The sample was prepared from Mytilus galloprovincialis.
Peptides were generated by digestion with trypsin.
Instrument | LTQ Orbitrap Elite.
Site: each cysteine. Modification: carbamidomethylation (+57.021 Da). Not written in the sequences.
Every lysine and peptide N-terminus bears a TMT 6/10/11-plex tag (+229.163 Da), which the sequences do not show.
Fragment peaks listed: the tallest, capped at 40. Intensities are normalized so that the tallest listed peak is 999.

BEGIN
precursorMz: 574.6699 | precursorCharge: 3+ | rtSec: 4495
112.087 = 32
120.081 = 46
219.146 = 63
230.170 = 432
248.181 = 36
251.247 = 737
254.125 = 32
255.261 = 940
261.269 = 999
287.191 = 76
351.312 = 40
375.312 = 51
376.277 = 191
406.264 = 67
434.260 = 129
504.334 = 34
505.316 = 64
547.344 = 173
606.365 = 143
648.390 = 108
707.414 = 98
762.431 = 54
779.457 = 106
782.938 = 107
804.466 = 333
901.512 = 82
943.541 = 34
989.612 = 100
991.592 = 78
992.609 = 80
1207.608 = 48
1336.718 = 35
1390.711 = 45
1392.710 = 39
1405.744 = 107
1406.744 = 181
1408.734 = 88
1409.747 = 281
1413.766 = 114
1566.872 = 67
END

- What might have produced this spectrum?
  GFITNRPTTEK (prob. 99%)

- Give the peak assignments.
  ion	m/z
y1	376.277
y2	505.316
y3	606.365
y4	707.414
y5	804.466
b1	287.191
b2	434.260
b3	547.344
b4	648.390
b5	762.431
y6-NH3	943.541
b6-NH3	901.512
a2	406.264
immonium R-NH3	112.087
immonium F	120.081
whole tag	230.170

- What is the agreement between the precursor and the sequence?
  The error is +0.1 ppm, given a calculated m/z of 574.6699.

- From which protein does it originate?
  Tyrosine-protein kinase ephrin type A/B receptor-like domain-containing protein (MGAL_10B024072, A0A8B6FCM7), residues 243 to 253.